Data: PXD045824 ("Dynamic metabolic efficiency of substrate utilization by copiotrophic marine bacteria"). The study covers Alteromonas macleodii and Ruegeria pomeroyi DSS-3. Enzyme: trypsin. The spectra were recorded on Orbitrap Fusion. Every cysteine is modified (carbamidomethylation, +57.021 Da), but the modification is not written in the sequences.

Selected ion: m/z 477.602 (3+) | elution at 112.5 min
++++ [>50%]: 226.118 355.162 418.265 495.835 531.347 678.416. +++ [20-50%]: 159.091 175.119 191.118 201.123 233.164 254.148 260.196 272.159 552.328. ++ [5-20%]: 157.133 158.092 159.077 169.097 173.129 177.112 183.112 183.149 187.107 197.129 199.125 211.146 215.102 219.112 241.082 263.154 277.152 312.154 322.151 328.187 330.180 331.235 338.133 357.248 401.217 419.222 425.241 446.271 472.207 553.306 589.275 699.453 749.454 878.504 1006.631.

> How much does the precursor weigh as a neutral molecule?
That works out to 1429.784 Da: (m/z − 1.00728) × 3.

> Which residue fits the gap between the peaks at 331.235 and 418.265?
The gap amounts to 87.030; the matching residue is serine (S) at residue mass 87.032.

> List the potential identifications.
VDIPQEAFISALK
Reliability: 99%

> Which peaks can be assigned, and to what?
260.196: y2 | 331.235: y3 | 418.265: y4 | 531.347: y5 | 678.416: y6 | 749.454: y7 | 878.504: y8 | 215.102: b2 | 328.187: b3 | 425.241: b4 | 553.306: b5 | 201.123: y4-NH3 2+ | 187.107: a2 | 254.148: ISA-H2O internal | 272.159: ISA internal | 355.162: PQE internal

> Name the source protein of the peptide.
Elongation factor 4 (lepA, Q5LUS0, Ruegeria pomeroyi), residues 584 to 596.